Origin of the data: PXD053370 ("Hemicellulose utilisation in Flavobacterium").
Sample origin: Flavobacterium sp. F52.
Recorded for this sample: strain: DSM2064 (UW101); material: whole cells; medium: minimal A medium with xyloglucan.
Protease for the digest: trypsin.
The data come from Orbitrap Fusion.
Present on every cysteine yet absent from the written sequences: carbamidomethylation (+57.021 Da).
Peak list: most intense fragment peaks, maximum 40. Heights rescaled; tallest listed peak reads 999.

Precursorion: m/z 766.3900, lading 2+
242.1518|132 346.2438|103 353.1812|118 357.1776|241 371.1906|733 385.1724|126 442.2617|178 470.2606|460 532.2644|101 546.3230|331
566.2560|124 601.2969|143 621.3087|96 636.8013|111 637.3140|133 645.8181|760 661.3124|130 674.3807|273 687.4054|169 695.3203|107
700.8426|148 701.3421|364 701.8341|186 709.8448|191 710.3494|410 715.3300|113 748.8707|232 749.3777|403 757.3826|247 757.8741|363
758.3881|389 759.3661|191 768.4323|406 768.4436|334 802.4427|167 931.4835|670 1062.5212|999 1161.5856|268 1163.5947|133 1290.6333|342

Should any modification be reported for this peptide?
None.

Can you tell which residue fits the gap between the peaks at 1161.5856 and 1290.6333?
Spacing 129.0477 -> glutamate (E), residue mass 129.0426.

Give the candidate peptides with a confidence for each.
1. LQEVMEQQEAAKK (firm)

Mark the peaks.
{"242.1518": "b2", "346.2438": "y3", "353.1812": "b3-H2O", "357.1776": "int(QEV)", "371.1906": "b3", "442.2617": "a4", "470.2606": "b4", "546.3230": "y5", "601.2969": "b5", "637.3140": "y11-NH3++", "645.8181": "y11++", "674.3807": "y6", "700.8426": "y12-H2O++", "701.3421": "y12-NH3++", "709.8448": "y12++", "757.3826": "precursor-H2O++", "757.8741": "precursor-NH3++", "802.4427": "y7", "931.4835": "y8", "1062.5212": "y9", "1161.5856": "y10", "1290.6333": "y11"}

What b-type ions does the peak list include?
b2, b3, b4 and b5.

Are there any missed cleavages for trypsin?
The sequence shows 1: after K12.